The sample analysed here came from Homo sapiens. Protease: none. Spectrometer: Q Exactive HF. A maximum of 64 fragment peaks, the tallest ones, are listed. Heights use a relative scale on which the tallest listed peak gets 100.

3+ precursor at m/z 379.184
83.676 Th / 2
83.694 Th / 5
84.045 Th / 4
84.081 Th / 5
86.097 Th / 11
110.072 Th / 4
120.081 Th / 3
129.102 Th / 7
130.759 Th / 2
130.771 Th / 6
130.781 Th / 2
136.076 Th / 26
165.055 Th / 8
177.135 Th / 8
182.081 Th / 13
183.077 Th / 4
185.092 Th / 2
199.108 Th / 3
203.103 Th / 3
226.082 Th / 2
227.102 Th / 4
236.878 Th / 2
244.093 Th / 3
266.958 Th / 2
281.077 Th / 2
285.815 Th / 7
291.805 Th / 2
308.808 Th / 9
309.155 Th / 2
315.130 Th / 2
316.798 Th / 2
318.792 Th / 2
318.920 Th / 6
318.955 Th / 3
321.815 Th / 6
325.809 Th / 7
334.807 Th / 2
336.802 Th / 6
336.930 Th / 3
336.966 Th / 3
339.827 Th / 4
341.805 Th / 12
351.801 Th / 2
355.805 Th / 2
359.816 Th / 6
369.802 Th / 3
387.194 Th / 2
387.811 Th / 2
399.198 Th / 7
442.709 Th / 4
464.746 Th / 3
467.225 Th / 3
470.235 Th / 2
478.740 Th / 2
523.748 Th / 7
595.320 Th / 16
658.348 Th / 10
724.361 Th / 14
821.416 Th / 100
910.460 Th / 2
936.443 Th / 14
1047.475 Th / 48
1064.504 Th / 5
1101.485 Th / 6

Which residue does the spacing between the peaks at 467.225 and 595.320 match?
The step is 128.095; lysine (K) has residue mass 128.095 and matches it.

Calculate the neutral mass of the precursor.
A neutral mass of 1134.530 Da follows from (m/z − 1.00728) × 3.

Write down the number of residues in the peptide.
It contains 9 residues.

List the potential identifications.
AQDPEKREY, 0.99

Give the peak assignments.
821.416 y6 | 1047.475 y8-NH3 | 136.076 imm(Y) | 595.320 y4 | 936.443 y7 | 724.361 y5 | 182.081 y1 | 523.748 y8-H2O^2+ | 84.081 imm(K-NH3) | 1064.504 y8 | 227.102 int. PE | 183.077 b2-NH3 | 84.045 imm(E-H2O) | 244.093 int. QD | 467.225 y3 | 199.108 int. PE-CO | 315.130 b3

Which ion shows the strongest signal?
What appears at m/z 821.416 is y6, namely the last 6 residues (PEKREY), charge 1+.

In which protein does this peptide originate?
Rieske domain-containing protein (RFESD, Q8TAC1), residues 7 to 15.